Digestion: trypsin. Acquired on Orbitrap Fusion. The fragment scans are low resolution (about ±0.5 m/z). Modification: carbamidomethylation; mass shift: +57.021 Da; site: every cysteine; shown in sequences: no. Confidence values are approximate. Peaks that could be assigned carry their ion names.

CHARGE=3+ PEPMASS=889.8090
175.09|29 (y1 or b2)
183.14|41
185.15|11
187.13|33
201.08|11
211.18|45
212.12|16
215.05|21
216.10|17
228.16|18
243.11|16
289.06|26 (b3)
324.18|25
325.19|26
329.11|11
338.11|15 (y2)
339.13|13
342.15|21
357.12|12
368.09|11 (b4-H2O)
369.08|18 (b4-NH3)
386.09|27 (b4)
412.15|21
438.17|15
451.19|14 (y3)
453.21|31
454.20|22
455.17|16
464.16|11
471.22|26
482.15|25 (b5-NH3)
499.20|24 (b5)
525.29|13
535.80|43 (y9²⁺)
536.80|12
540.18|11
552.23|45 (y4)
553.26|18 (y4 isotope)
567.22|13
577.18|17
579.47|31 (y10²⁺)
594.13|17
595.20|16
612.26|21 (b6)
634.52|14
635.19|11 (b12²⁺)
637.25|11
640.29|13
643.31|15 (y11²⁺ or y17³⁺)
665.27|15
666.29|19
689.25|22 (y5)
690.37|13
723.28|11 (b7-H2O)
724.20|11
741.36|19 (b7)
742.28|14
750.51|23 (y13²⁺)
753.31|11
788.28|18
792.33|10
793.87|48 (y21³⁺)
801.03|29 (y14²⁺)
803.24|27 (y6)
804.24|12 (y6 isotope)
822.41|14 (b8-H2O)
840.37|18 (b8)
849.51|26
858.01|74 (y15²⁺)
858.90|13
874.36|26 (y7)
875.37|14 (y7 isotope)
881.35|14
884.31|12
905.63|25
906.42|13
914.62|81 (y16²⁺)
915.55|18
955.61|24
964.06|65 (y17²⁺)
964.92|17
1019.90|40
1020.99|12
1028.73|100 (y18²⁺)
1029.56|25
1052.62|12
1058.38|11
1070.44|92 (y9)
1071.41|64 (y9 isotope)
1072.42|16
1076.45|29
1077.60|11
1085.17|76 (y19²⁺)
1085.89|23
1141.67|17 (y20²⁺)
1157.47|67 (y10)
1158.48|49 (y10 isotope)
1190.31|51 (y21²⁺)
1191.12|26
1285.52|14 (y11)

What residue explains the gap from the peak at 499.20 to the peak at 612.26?
The match is leucine or isoleucine (L/I): gap 113.06, residue mass 113.08.

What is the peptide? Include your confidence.
  SSNPLLEVINTTLQSPVANHTLYR | confident, 99%

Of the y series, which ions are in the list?
y2, y3, y4, y5, y6, y7, y9, y10, y11, y13, y14, y15, y16, y17, y18, y19, y20 and y21.